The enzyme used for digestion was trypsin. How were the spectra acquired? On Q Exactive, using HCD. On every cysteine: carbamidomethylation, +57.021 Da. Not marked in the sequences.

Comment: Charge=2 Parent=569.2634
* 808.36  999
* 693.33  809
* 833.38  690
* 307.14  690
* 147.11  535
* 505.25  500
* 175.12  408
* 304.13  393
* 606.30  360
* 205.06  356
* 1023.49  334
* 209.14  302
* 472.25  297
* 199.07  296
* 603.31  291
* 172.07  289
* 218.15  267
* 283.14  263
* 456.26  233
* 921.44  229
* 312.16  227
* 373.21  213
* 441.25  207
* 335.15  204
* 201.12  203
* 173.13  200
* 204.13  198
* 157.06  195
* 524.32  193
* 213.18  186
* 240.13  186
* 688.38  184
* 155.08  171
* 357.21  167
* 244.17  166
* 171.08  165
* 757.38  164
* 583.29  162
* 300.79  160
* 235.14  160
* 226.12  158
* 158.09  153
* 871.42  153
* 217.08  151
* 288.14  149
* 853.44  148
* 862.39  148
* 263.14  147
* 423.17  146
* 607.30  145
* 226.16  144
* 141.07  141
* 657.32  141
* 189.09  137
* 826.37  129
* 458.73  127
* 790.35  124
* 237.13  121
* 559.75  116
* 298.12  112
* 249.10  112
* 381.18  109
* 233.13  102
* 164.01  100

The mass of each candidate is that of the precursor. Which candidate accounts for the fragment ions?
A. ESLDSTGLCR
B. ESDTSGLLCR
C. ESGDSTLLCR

Answer: A (ESLDSTGLCR). Count of matched b and y ions: 8 for A, 4 for B and 4 for C.

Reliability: 0.99
Fragment matches: 175.12 = y1; 335.15 = y2; 505.25 = y4; 606.30 = y5; 693.33 = y6; 808.36 = y7; 921.44 = y8; 217.08 = b2; 158.09 = y1-NH3; 790.35 = y7-H2O; 199.07 = b2-H2O; 312.16 = b3-H2O; 189.09 = a2